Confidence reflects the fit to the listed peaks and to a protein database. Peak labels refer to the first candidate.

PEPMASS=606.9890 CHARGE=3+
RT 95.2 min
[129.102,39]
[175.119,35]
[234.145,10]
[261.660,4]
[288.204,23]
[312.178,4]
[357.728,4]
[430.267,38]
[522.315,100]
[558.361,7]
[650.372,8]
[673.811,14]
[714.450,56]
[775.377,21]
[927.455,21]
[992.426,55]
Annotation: 129.102 = y1-H2O; 234.145 = y2; 357.728 = y7^2; 430.267 = y4; 558.361 = y5; 714.450 = y7; 775.377 = b6; 992.426 = b8
Putative peptide: IRFDQDC(cam)GIGVKPVSK
P(correct): 90%
Formula: C79H131N23O24S
Intensity explained: 53%
Bonds covered: 6 of 15
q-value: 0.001

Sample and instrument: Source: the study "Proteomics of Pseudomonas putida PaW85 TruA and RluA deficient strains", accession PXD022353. The sample is from Pseudomonas putida KT2440. Sample conditions: strain: PaW85 (KT2440 isogenic); material: whole cells; genotype: rluA deletion; medium: M9 glucose + casamino acids; time: mid-log phase. The peptides result from digestion with trypsin. Which instrument? LTQ Orbitrap XL.